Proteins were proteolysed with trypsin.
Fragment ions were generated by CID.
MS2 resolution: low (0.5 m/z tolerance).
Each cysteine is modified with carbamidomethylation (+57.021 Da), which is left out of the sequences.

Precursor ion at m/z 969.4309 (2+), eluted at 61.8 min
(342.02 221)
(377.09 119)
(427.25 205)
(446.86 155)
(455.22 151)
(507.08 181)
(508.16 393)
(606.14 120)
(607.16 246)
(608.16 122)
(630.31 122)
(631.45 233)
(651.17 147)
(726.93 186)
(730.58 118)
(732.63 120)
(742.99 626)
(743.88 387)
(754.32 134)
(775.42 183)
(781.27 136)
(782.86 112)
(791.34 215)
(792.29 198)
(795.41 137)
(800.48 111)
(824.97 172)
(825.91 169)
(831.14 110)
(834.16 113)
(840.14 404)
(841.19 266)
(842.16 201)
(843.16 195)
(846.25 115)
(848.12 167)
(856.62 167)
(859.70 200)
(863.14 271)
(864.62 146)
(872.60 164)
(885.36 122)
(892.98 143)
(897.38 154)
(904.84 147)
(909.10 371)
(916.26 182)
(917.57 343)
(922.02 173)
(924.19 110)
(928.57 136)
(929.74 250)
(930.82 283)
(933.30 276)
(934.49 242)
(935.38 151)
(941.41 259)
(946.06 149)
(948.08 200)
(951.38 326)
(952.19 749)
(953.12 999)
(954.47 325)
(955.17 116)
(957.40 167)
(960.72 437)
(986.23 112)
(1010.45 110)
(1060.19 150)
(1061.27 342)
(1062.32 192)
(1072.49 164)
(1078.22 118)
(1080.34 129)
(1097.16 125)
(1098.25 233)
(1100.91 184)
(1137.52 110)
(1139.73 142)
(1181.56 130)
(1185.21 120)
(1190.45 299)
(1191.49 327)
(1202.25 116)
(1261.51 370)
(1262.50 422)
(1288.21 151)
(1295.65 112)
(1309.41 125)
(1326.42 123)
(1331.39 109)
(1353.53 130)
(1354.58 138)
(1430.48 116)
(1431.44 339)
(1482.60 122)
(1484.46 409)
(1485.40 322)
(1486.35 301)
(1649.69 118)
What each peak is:
| m/z | ion |
|---|---|
| 377.09 | y3 +N[Deamidated]DK |
| 508.16 | y4 +M |
| 607.16 | y5 +V |
| 754.32 | y6 +F |
| 1061.27 | y9 +GYS |
| 1190.45 | y10 +E |
| 1353.53 | y11 +Y |
| 342.02 | b3 +LVE |
| 1331.39 | b11 |
| 1430.48 | b12 +V |
| 916.26 | b8-H2O |
| 1080.34 | b9-NH3 |
| 960.72 | parent-H2O++ |
| 608.16 | y5 iso1 |
| 1062.32 | y9 iso1 |
| 1354.58 | y11 iso1 |
Top candidate: LVEDQYEGYSFVMN[Deamidated]DK
Match confidence: 0.95
Alternatives: -
PTMs: deamidation on N14
Elemental formula: C86H124N18O31S
Calculated mass: 1936.8401 Da
Error: +3.7 ppm
Matched intensity: 16%